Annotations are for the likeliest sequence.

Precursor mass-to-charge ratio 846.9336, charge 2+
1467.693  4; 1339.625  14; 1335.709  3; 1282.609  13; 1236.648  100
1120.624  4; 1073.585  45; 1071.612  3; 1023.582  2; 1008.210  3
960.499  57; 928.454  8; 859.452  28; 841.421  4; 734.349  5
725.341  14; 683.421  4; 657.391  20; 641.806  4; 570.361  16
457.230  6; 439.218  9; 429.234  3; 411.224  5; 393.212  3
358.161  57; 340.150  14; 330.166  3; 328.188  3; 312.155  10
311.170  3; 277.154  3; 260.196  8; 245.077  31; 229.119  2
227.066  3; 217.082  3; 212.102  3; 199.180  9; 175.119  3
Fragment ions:
1236.648 y11
358.161 b3
960.499 y9
1073.585 y10
245.077 b2
859.452 y8
657.391 y6
570.361 y5
340.150 b3-H2O
439.218 b4-H2O
260.196 y2
457.230 b4
330.166 a3
217.082 a2
429.234 a4
212.102 internal PN
311.170 internal PNV
328.188 internal DLV
227.066 b2-H2O
277.154 internal YL
1335.709 y12
229.119 internal DL
Sequence: EDLVYLTSDSPNVLK - 90%
PTMs: none
Calculated monoisotopic mass: 1691.8618 Da
Bond coverage: 9 of 14
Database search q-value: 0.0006
Source protein: tRNA methyltransferase 10 homolog A (Trmt10a, Q8C1Z8)
Species: Mus musculus

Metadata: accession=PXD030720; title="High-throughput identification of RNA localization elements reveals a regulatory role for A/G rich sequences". Organism(s): Mus musculus. Recorded for this sample: material: RNA pull-down eluate from differentiated neuronal cell lysate; extract: desthiobiotinylated RNA affinity purification. The proteins were cleaved with trypsin. Note that the instrument was Q Exactive HF. Note that fragments of known charge are reported as if singly charged.